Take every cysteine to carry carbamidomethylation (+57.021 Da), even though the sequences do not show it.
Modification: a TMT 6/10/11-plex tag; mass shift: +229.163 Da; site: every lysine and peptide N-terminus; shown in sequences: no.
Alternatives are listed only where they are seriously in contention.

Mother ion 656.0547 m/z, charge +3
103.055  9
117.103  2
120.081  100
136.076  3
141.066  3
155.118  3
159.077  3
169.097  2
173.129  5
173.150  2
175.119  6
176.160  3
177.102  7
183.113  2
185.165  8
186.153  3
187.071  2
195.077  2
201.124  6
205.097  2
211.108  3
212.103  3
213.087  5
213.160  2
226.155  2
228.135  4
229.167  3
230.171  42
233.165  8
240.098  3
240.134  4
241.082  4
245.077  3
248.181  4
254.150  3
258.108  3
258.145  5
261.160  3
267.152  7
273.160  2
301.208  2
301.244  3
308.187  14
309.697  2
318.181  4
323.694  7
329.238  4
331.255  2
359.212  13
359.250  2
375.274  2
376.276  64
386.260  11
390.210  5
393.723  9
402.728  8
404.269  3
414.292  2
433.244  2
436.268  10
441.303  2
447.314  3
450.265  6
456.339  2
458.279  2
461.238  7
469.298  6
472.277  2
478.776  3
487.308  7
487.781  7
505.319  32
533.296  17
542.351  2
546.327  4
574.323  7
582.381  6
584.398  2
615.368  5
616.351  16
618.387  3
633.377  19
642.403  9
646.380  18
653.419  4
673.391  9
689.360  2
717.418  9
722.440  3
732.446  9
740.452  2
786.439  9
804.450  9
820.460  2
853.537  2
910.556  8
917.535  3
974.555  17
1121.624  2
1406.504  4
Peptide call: VGM(ox)LASLGFLVQEK, probability 0.99
Mods: oxidation on M3 | Chemical formula: C84[13C]8H154N18[15N]2O24S | Bond coverage: 13 of 13 | Organism: Emiliania huxleyi | Observed mass: 1965.142 Da
Peak assignments: 376.276 y(1), 505.319 y(2), 633.377 y(3), 732.446 y(4), 329.238 b(1), 386.260 b(2), 533.296 b(3), 646.380 b(4), 717.418 b(5), 804.450 b(6), 917.535 b(7), 974.555 b(8), 1121.624 b(9), 359.250 y(1)-17, 487.308 y(2)-18, 615.368 y(3)-18, 616.351 y(3)-17, 308.187 y(3)-18^2, 469.298 b(3)-64, 582.381 b(4)-64, 653.419 b(5)-64, 740.452 b(6)-64, 786.439 b(6)-18, 853.537 b(7)-64, 910.556 b(8)-64, 301.244 a(1), 618.387 a(4), 141.066 internal AS-18, 159.077 internal AS, 173.129 internal SL-28, 177.102 internal GF-28, 183.113 internal SL-18, 185.165 internal LV-28, 201.124 internal SL, 205.097 internal GF, 213.160 internal LV, 228.135 internal VQ, 233.165 internal FL-28, 240.098 internal QE-18, 240.134 internal SLG-18, 258.108 internal QE, 258.145 internal SLG, 261.160 internal FL, 318.181 internal LGF, 120.081 immonium F, 230.171 cleaved tag

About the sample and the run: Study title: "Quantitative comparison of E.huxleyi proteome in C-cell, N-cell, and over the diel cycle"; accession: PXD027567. Material from Emiliania huxleyi was analysed. Proteolysis: trypsin. Fragmentation was carried out by HCD, with Q Exactive HF as the instrument.